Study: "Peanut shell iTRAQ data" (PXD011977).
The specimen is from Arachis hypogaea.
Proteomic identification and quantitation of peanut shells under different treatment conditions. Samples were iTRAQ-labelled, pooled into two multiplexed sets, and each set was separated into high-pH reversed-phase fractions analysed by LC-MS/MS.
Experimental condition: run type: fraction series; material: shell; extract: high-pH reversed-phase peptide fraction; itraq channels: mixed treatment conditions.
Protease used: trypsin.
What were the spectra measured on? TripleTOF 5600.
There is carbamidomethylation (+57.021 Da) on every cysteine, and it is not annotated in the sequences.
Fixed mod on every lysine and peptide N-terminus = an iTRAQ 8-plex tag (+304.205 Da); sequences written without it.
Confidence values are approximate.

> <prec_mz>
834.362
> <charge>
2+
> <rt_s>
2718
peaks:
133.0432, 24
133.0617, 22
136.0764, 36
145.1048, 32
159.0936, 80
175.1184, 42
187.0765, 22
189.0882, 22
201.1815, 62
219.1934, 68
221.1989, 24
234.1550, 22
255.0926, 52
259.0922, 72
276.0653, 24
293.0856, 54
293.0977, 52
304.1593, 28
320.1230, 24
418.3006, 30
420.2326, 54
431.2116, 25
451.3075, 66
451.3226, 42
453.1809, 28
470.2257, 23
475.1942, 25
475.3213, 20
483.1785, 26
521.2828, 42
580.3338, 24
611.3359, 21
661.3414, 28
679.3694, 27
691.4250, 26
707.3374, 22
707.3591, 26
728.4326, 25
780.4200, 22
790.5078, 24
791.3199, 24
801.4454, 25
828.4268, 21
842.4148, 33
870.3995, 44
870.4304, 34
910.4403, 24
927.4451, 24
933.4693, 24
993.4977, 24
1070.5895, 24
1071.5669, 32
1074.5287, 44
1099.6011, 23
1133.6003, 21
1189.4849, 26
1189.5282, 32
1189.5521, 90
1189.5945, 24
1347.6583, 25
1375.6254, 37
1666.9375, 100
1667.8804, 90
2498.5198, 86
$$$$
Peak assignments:
- y1, 133.0617
- y2, 293.0856
- b1, 420.2326
- b2, 521.2828
- b3, 707.3591
- b4, 870.4304
- b5, 927.4451
- b6, 1074.5287
- b7, 1189.5521
- b8, 1375.6254
- y2-NH3, 276.0653
- a3, 679.3694
- int. GFD, 320.1230
- imm C(cam), 133.0432
- imm Y, 136.0764
- imm W, 159.0936
Candidates:
1) DTWYGFDWCN (99%)
Mods: only the fixed ones
Monoisotopic mass: 1666.7029 Da
Backbone bonds with an ion: 9 of 9
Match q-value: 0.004
Observed mass: 1666.709 Da